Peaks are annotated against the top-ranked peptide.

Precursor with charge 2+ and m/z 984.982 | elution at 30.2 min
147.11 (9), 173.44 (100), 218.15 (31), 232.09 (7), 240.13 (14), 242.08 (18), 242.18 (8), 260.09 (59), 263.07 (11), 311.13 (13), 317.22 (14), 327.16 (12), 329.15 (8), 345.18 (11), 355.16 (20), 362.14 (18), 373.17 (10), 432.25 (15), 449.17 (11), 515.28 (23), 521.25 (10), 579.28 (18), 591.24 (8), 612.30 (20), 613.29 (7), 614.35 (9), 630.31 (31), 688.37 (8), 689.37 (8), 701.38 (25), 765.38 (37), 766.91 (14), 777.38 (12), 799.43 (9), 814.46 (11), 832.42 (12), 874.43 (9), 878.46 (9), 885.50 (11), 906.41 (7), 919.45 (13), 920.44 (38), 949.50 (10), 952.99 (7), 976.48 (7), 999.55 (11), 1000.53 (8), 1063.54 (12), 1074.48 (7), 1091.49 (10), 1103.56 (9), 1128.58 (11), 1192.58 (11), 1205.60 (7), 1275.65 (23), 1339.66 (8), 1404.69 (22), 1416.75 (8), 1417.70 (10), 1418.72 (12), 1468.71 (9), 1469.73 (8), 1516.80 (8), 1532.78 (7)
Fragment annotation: y1 at 147.11; y2 at 218.15; y3 at 317.22; y4 at 432.25; y5 at 579.28; y7 at 765.38; y8 at 878.46; y9 at 949.50; y10 at 1063.54; y11 at 1192.58; y12 at 1339.66; y13 at 1468.71; b3 at 260.09; b4 at 373.17; b6 at 630.31; b7 at 777.38; b8 at 906.41; b10 at 1091.49; y5-CH4SO at 515.28; y6-CH4SO at 614.35; y7-CH4SO at 701.38; y8-CH4SO at 814.46; y9-CH4SO at 885.50; y10-CH4SO at 999.55; y12-CH4SO at 1275.65; y13-CH4SO at 1404.69; y14-CH4SO at 1532.78; b3-H2O at 242.08; b4-H2O at 355.16; b6-H2O at 612.30; b6-NH3 at 613.29; b10-NH3 at 1074.48; a3 at 232.09; a4 at 345.18; prec-NH3^2+ at 976.48; int(IK) at 242.18; int(M(+15.99)D) at 263.07; int(VM(+15.99)D) at 362.14; int(SVM(+15.99)D) at 449.17
Best candidate: DGSIKEFENAISVM(+15.99)DVAK
Confidence: very strong, 99%
Mods: oxidation on M14
Molecular formula: C84H137N21O31S
Monoisotopic mass: 1967.9510 Da
Matched intensity: 62%
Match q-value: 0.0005
From protein: Threonine--tRNA ligase (thrS, Q189B8)
Residues the ladder does not order: D1-S3, S12-V13

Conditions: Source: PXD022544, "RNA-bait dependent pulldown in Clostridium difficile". Sample from Clostridioides difficile 630. RNA-binding proteins of Clostridium difficile strain 630 were captured from cell lysate with biotinylated bait RNAs on streptavidin beads and identified by mass spectrometry. Experimental condition: strain: 630; material: cell lysate; extract: RNA-bait pull-down eluate (streptavidin beads). The proteins had been digested by trypsin. Instrument: Orbitrap Fusion; fragmentation: HCD.